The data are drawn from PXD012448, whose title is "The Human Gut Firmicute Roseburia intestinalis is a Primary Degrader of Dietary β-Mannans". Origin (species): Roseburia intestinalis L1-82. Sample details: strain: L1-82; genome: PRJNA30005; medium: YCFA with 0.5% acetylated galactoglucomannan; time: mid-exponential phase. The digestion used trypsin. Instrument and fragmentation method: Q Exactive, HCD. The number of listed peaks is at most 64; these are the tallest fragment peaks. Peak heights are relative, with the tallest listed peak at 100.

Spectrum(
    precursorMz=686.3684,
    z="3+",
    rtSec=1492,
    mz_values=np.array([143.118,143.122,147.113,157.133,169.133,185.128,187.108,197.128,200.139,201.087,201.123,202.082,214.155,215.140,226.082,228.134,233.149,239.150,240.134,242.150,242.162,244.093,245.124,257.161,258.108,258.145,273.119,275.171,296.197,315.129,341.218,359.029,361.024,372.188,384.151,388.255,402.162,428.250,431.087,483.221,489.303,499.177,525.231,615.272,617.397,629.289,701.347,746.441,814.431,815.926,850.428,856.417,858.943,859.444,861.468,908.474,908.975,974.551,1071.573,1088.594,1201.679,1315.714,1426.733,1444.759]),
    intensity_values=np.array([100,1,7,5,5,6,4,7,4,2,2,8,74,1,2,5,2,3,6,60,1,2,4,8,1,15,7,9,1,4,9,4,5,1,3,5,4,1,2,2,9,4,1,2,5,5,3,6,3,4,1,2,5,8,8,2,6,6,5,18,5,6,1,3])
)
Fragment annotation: 143.118 (a1+), 214.155 (a2+), 242.150 (b2+), 1088.594 (y9+), 258.145 (y2-NH3+), 489.303 (y4+), 275.171 (y2+), 341.218 (b3+), 861.468 (y7+), 257.161 (y2-H2O+), 859.444 (y16++ 13C), 202.082 (internal-SGG), 273.119 (internal-SGGA), 147.113 (y1+), 197.128 (internal-TI-H2O), 746.441 (y6+), 1315.714 (y11+), 974.551 (y8+), 1201.679 (y10+), 617.397 (y5+), 388.255 (y3+), 858.943 (y16++), 228.134 (internal-NI), 1071.573 (y9-NH3+), 200.139 (internal-NI-CO), 187.108 (internal-VS), 315.129 (internal-AEN), 1444.759 (y12+), 244.093 (internal-EN), 908.474 (y17++), 201.087 (internal-AE), 226.082 (internal-EN-H2O), 856.417 (b9+), 215.140 (internal-TI), 428.250 (b4+), 850.428 (y16-NH3++), 258.108 (internal-GAE)
Possible peptides:
  (cam)-LAVSGGAENINLDEKTIQK - 0.70
Neutral mass: 2056.083 Da